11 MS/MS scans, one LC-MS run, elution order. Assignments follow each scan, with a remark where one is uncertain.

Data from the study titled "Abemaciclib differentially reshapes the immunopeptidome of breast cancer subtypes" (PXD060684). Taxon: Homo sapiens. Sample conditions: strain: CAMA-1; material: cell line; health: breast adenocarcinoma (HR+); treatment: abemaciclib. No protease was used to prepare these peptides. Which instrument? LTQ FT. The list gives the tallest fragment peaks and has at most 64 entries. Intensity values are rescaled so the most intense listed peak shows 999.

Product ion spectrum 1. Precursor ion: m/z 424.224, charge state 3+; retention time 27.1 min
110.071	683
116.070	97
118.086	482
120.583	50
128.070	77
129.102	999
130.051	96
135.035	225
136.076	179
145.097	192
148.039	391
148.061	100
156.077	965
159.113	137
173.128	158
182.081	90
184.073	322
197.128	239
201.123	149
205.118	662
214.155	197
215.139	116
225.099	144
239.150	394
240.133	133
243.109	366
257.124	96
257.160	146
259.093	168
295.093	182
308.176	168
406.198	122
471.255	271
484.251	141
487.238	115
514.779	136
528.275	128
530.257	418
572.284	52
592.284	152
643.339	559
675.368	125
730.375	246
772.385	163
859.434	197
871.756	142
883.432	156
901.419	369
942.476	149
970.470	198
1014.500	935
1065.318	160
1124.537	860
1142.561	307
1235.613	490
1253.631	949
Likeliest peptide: KQIEERMLSH
Confidence: almost certain, 99%
Modified residues: none
Formula: C53H91N17O17S
Calculated mass: 1269.6500 Da
Bond coverage: 8 of 9
Protein: Histone acetyltransferase KAT7 (KAT7, O95251)
Residues: 229-238
Taxon: Homo sapiens
Assigned peaks: imm(H) (110.071), y1 (156.077), y2-H2O (225.099), b2-H2O (239.150), b2-NH3 (240.133), y2 (243.109), b2 (257.160), y4 (487.238), b8^2 (514.779), internal-IEER (528.275), y5 (643.339), y6 (772.385), y7 (901.419), y8 (1014.500), y9-H2O (1124.537), y9 (1142.561)

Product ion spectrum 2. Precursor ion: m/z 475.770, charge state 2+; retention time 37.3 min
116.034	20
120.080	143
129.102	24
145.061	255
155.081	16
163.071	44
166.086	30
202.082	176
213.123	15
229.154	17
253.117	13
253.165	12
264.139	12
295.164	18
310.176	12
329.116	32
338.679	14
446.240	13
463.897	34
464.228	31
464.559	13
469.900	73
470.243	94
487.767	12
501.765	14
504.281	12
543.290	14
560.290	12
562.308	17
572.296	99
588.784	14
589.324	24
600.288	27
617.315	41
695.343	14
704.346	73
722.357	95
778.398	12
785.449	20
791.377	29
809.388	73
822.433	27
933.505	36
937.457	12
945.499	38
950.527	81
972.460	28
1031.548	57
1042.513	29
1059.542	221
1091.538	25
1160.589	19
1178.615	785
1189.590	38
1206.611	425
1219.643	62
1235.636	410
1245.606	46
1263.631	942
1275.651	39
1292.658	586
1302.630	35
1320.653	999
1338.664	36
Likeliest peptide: KLKGVGDSF
Confidence: highly likely, 90%
Modified residues: none
Formula: C43H71N11O13
Calculated mass: 949.5233 Da
Bond coverage: 3 of 8
Protein: Hypoxia up-regulated protein 1 (HYOU1, Q9Y4L1)
Residues: 520-528
Taxon: Homo sapiens
Assigned peaks: imm(F) (120.080), y1 (166.086), y2 (253.117), b8 (785.449), y8 (822.433), p (950.527)

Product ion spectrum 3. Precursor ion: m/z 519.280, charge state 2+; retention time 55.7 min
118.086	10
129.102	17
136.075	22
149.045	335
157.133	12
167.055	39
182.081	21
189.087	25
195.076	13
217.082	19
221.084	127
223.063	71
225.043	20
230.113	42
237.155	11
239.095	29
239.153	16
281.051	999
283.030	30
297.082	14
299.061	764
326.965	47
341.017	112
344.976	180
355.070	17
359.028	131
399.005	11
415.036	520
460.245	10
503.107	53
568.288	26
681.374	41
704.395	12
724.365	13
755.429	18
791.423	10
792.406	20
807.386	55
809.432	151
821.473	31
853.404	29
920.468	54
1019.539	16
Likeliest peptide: SEAEKVYIV
Confidence: about even, 55%
Other contenders: VIGGITYSEV (less likely, 5%)
The fragments do not clearly separate these candidates.
Assigned peaks, taking the likeliest candidate: y1 (118.086), imm(Y) (136.075), a2 (189.087), b2 (217.082), b7 (807.386), y7 (821.473), b8 (920.468)

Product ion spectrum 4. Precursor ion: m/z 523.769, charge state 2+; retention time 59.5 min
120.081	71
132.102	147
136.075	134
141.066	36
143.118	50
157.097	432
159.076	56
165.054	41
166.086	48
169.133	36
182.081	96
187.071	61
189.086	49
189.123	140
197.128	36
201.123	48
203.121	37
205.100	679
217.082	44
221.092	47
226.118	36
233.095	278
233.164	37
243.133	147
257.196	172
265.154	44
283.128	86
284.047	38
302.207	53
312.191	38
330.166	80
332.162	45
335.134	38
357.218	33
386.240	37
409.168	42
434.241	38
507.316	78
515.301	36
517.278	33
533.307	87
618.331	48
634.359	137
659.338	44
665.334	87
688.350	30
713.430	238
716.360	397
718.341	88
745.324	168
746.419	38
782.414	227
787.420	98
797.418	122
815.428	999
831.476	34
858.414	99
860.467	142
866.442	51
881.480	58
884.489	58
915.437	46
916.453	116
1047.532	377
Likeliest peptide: GENKMGQLGL
Confidence: highly likely, 90%
Modified residues: none
Formula: C43H75N13O15S
Calculated mass: 1045.5226 Da
Bond coverage: 6 of 9
Protein: Protein RCC2 (RCC2, Q9P258)
Residues: 227-236
Taxon: Homo sapiens
Assigned peaks: y1 (132.102), a2 (159.076), b2 (187.071), y2 (189.123), y3 (302.207), y6 (618.331), b7 (745.324), y7 (746.419), b8 (858.414), y8 (860.467), b9 (915.437)
Apparently also in the isolation window: TMVGKTFTY/2 at m/z 524.26, with y1 (182.081), b2 (233.095), y2 (283.128), b3 (332.162), b5 (517.278), y5 (659.338), y6 (716.360), y7 (815.428), b8 (866.442)

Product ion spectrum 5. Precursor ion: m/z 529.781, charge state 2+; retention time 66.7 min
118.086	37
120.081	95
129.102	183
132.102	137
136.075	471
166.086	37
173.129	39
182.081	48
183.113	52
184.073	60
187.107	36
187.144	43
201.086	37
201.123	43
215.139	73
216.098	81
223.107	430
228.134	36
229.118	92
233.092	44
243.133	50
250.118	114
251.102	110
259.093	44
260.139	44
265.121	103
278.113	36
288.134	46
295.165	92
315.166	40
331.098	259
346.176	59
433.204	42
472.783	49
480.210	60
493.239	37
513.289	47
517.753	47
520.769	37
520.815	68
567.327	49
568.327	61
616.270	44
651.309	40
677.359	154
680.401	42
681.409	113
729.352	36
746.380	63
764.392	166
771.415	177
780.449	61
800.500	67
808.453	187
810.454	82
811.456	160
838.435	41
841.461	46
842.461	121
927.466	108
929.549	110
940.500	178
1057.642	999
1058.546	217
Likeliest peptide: SYNKAISYL
Confidence: almost certain, 99%
Modified residues: none
Formula: C49H75N11O15
Calculated mass: 1057.5444 Da
Bond coverage: 5 of 8
Protein: DnaJ homolog subfamily C member 25 (DNAJC25, Q9H1X3)
Residues: 170-178
Taxon: Homo sapiens
Assigned peaks: y1 (132.102), imm(Y) (136.075), a2 (223.107), b2-H2O (233.092), b2 (251.102), y2 (295.165), b4 (493.239), p-H2O^2 (520.769), b6 (677.359), b7-H2O (746.380), b7 (764.392), y7 (808.453), p (1058.546)

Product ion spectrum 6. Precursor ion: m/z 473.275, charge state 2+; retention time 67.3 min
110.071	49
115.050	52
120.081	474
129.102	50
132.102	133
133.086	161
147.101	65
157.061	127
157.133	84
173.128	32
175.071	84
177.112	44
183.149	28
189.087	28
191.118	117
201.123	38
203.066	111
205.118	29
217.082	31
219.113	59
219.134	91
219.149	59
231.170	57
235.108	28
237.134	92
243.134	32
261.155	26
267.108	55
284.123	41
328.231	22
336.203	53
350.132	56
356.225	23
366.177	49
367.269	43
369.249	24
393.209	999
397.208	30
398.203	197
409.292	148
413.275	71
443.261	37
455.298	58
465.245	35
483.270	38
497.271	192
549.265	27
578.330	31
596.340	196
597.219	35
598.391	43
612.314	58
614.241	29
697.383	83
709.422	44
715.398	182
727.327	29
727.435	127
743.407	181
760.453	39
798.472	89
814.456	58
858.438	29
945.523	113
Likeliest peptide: FAEGKPLAL
Confidence: almost certain, 99%
Modified residues: none
Formula: C45H72N10O12
Calculated mass: 944.5331 Da
Bond coverage: 6 of 8
Protein: Phosphatidylinositol 3-kinase catalytic subunit type 3 (PIK3C3, Q8NEB9)
Residues: 64-72
Taxon: Homo sapiens
Assigned peaks: imm(F) (120.081), y1 (132.102), a2 (191.118), b2 (219.113), y4 (413.275), y6 (598.391), b6-H2O (612.314), y7-H2O (709.422), y7 (727.435), b7 (743.407), y8 (798.472)

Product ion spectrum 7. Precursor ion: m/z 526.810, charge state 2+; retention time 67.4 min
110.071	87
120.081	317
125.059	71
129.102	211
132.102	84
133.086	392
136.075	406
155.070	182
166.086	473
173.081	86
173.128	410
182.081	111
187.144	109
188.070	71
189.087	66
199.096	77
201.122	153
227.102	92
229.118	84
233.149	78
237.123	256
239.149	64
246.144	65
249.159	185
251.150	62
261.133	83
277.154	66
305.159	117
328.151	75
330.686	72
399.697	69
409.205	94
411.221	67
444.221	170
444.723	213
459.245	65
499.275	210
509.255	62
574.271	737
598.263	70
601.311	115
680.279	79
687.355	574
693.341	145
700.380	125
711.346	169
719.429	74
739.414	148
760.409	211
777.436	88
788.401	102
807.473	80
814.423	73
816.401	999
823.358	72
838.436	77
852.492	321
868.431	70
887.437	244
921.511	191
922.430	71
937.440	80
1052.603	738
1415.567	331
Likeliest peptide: SLIDKHLNL
Confidence: highly likely, 90%
Modified residues: none
Formula: C47H81N13O14
Calculated mass: 1051.6026 Da
Bond coverage: 4 of 8
Protein: Rho GTPase-activating protein 10 (ARHGAP10, A1A4S6)
Residues: 143-151
Taxon: Homo sapiens
Assigned peaks: imm(H) (110.071), y1 (132.102), a2 (173.128), b2 (201.122), y2-NH3 (229.118), y2 (246.144), b4-H2O (411.221), y6 (739.414), b7 (807.473), y7 (852.492), b8 (921.511), p (1052.603)
Apparently also in the isolation window: HAHLDIEAF/2 at m/z 526.76, with y1 (166.086), y2 (237.123), b4 (459.245), b5 (574.271), b6 (687.355), b7 (816.401), b8 (887.437)

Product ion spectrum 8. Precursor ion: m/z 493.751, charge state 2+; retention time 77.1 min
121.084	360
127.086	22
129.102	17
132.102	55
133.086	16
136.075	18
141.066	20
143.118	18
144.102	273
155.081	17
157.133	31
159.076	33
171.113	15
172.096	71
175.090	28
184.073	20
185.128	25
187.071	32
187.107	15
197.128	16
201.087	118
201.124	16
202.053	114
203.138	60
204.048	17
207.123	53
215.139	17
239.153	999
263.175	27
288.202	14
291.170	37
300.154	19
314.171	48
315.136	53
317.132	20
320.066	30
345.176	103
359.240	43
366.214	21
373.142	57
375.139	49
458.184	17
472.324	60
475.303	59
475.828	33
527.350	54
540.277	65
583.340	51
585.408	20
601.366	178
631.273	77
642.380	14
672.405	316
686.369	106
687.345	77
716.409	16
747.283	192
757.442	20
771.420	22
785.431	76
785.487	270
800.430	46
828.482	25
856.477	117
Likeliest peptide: GELFSSPHL
Confidence: highly likely, 90%
Modified residues: none
Formula: C45H67N11O14
Calculated mass: 985.4869 Da
Bond coverage: 5 of 8
Protein: HAUS augmin-like complex subunit 7 (HAUS7, Q99871)
Residues: 166-174
Taxon: Homo sapiens
Assigned peaks: y1 (132.102), a2 (159.076), b2 (187.071), b3 (300.154), y3 (366.214), y5 (540.277), y6 (687.345), y7 (800.430)
Apparently also in the isolation window: AEIAEIARL/2 at m/z 493.29, with b2 (201.087), y2 (288.202), b3 (314.171), y3 (359.240), y4 (472.324), y5 (601.366), y6 (672.405), y7 (785.487)

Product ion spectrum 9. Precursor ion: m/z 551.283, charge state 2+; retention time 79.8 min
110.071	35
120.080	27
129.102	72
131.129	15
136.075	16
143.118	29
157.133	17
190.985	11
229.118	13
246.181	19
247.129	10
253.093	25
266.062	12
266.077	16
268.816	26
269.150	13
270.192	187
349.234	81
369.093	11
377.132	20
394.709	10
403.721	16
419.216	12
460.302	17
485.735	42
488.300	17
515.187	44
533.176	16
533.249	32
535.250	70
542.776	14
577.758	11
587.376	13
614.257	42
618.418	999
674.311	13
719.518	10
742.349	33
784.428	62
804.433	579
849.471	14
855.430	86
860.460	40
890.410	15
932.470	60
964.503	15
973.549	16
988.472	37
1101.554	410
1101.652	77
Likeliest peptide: HDFDVKIDL
Confidence: highly likely, 90%
Modified residues: none
Formula: C50H76N12O16
Calculated mass: 1100.5502 Da
Bond coverage: 7 of 8
Protein: RNA polymerase-associated protein RTF1 homolog (RTF1, Q92541)
Residues: 662-670
Taxon: Homo sapiens
Assigned peaks: imm(H) (110.071), imm(F) (120.080), y2-H2O (229.118), y2 (247.129), b2 (253.093), b7-H2O^2 (419.216), b8^2 (485.735), b4 (515.187), y5 (587.376), b5 (614.257), b6 (742.349), y7 (849.471), b7 (855.430), y8 (964.503), p (1101.554)

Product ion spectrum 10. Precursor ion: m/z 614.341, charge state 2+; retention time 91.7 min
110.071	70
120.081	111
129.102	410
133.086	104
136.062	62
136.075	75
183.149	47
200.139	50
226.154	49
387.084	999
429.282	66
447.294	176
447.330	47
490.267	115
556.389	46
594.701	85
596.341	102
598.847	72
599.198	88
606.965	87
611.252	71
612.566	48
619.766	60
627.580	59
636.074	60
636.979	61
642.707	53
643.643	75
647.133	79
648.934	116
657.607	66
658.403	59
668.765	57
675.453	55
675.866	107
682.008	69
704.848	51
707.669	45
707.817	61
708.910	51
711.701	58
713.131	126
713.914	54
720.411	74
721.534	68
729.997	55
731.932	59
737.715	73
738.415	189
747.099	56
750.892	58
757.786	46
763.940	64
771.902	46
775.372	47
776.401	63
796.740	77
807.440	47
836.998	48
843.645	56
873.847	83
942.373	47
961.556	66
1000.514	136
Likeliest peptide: KVFDPKVFTF
Confidence: highly likely, 90%
Modified residues: none
Formula: C62H90N12O14
Calculated mass: 1226.6699 Da
Bond coverage: 3 of 9
Protein: Beta/gamma crystallin domain-containing protein 1 (CRYBG1, Q9Y4K1)
Residues: 1150-1159
Taxon: Homo sapiens
Assigned peaks: imm(F) (120.081), b4 (490.267), y6-H2O (720.411), y6 (738.415), b8 (961.556), y8 (1000.514)

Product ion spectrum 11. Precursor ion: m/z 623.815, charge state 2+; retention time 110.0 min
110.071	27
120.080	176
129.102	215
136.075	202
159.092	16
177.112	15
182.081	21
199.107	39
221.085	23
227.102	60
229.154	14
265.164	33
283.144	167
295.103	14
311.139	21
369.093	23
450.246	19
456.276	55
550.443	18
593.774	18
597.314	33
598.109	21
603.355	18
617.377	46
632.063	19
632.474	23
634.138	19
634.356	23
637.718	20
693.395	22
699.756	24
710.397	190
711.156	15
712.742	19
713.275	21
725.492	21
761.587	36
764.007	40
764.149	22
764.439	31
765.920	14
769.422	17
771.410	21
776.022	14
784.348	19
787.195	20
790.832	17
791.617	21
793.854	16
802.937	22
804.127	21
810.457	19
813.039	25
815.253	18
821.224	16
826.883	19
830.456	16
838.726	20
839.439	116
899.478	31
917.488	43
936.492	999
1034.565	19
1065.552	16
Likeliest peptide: FYPELFRQF
Confidence: almost certain, 99%
Modified residues: none
Formula: C63H83N13O14
Calculated mass: 1245.6182 Da
Bond coverage: 5 of 8
Protein: Alpha-S1-casein (CSN1S1, P02662)
Residues: 160-168
Taxon: Bos taurus
Assigned peaks: imm(F) (120.080), imm(Y) (136.075), internal-PE-CO (199.107), internal-PE (227.102), a2 (283.144), b2 (311.139), y3 (450.246), y4 (597.314), y5 (710.397), internal-PELFRQ (771.410), y6 (839.439), y7 (936.492)